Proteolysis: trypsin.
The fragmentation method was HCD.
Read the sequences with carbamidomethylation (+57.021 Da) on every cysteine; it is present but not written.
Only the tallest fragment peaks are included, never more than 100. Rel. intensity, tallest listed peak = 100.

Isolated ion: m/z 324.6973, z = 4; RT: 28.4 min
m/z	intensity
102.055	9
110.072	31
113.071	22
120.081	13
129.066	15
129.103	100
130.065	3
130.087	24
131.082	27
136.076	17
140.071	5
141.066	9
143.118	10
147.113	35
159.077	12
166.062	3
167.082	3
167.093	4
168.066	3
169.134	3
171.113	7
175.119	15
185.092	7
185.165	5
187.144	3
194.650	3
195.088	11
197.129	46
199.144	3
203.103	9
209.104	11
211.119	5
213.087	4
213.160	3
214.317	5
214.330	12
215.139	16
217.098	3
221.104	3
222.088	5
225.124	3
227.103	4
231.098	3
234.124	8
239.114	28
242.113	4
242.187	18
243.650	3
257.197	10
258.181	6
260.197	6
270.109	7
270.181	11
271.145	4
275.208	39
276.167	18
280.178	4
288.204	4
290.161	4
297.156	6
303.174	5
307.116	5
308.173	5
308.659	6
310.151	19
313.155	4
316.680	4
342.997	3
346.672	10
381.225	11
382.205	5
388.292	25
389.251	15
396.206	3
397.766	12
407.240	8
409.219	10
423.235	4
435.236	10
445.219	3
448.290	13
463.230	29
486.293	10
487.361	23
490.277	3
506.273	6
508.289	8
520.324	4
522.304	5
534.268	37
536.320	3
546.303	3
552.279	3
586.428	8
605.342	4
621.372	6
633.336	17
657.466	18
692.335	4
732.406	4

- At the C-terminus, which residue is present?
  That is lysine (K).

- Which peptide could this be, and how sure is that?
  1. GTEITHAVVIKK | 0.99

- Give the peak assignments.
  102.055: E immonium, 110.072: H immonium, 129.103: y1-H2O, 130.087: y1-NH3, 131.082: a2, 141.066: b2-H2O, 147.113: y1, 159.077: b2, 194.650: y3^2, 257.197: y2-H2O, 258.181: y2-NH3, 270.109: b3-H2O, 270.181: internal AVV, 275.208: y2, 308.173: internal HAV, 310.151: internal THA, 346.672: b7-H2O^2, 388.292: y3, 389.251: y7-NH3^2, 396.206: b8-H2O^2, 397.766: y7^2, 407.240: internal HAVV, 409.219: internal THAV, 423.235: internal ITHA, 448.290: y8^2, 487.361: y4, 586.428: y5, 657.466: y6, 692.335: b7-H2O